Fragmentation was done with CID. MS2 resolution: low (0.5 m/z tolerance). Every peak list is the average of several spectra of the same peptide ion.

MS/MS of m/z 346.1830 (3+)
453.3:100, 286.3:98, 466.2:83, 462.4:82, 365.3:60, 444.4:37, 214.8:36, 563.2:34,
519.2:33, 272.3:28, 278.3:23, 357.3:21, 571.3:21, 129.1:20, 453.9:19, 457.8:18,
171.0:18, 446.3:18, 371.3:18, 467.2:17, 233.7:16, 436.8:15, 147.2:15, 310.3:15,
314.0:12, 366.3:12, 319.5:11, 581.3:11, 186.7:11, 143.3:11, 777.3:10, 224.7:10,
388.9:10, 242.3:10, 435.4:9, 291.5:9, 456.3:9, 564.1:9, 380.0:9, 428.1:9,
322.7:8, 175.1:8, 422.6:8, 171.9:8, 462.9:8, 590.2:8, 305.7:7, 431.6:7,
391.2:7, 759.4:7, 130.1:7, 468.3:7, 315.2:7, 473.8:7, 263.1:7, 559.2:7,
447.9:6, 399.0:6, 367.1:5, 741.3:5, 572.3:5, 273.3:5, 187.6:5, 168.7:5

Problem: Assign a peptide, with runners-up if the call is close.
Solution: LKDVDTSMK (prob. 99%)

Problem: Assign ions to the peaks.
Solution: 129.1: y1-18, 147.2: y1, 233.7: y4^2+, 242.3: b2, 278.3: y2, 286.3: b5^2+, 291.5: y5^2+, 357.3: b3, 365.3: y3, 366.3: y3 iso1, 371.3: b7-18^2+, 436.8: b8-18^2+, 456.3: b4, 462.4: y8^2+, 466.2: y4, 467.2: y4 iso1, 571.3: b5, 572.3: b5 iso1, 581.3: y5, 759.4: b7